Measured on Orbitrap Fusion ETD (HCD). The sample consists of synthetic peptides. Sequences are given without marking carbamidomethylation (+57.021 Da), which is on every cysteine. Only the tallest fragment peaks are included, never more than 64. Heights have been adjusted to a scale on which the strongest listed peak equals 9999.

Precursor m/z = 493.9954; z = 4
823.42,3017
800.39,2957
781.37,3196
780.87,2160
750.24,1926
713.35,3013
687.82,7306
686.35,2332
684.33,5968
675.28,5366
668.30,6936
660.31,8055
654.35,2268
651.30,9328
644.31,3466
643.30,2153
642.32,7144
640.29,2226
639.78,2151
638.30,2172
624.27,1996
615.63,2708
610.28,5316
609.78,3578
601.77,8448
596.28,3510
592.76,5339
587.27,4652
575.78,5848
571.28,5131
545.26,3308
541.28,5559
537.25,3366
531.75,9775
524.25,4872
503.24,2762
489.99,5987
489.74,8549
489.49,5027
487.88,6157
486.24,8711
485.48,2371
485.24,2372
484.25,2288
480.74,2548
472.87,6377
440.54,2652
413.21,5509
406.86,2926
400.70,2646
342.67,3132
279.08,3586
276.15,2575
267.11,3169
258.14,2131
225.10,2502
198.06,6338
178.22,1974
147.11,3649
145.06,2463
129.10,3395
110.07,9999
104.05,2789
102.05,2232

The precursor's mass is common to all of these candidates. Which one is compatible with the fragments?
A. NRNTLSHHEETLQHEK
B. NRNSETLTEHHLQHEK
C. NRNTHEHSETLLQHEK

A = NRNTLSHHEETLQHEK.

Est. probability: 99%
Marked peaks:
- 147.11: y1
- 276.15: y2
- 413.21: y3
- 541.28: y4
- 654.35: y5
- 575.78: y9^2
- 644.31: y10^2
- 687.82: y11^2
- 486.24: b4
- 686.35: b6
- 823.42: b7
- 480.74: b8^2
- 545.26: b9^2
- 609.78: b10^2
- 406.86: b10^3
- 660.31: b11^2
- 440.54: b11^3
- 780.87: b13^2
- 129.10: y1-18
- 258.14: y2-18
- 524.25: y4-17
- 651.30: b11-18^2
- 489.49: precursor-18^4
- 489.74: precursor-17^4
- 225.10: internal SH
- 267.11: internal HE
- 102.05: Imm-E
- 110.07: Imm-H
- 489.99: precursor-17^4 M+1
- 610.28: b10^2 M+1
- 781.37: b13^2 M+1